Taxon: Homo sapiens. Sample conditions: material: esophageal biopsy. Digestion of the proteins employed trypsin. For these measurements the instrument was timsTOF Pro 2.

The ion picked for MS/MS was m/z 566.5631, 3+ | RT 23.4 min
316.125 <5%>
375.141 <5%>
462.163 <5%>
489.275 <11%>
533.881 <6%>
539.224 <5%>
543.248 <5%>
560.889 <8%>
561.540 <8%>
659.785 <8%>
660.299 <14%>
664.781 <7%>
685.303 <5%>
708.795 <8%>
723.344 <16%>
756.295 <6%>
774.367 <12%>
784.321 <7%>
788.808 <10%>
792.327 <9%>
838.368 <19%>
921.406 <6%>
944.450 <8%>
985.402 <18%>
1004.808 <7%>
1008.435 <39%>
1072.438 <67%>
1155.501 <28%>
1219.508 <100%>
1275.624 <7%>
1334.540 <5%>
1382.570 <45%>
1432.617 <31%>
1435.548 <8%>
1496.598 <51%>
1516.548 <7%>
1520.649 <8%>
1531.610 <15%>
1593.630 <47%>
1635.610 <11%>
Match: NSNYFSM[Oxidation]DSM[Oxidation]EGKR (confidence 99%)
Modified residues: oxidation on M7 and oxidation on M10
Calculated monoisotopic mass: 1696.6821 Da
Precursor mass error: -8.6 ppm
Cleavages seen: 9 of 13
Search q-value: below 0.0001
Neutral mass: 1696.667 Da
Residues the ladder does not order: S9-M10, E11-R14
Ions assigned: b3 at 316.125, b4-NH3 at 462.163, y4 at 489.275, precursor-NH3^3 at 560.889, y6 at 723.344, y13^2 at 792.327, y7 at 838.368, y8-CH4SO at 921.406, y8 at 985.402, y9-CH4SO at 1008.435, y9 at 1072.438, y10-CH4SO at 1155.501, y10 at 1219.508, y11 at 1382.570, y12-CH4SO at 1432.617, y12 at 1496.598